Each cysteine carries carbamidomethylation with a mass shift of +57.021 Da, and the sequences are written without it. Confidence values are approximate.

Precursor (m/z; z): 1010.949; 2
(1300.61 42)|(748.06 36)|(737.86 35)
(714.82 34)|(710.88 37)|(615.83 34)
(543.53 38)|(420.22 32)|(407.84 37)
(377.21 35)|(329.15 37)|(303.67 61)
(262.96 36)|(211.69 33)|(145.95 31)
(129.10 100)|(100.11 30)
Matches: no reliable match
Observed mass: 2019.883 Da

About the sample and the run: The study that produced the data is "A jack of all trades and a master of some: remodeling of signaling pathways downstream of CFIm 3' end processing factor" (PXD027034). In terms of species, the sample is from Homo sapiens. Experimental condition: material: cultured cells (cell line). Analysis was carried out on Q Exactive HF.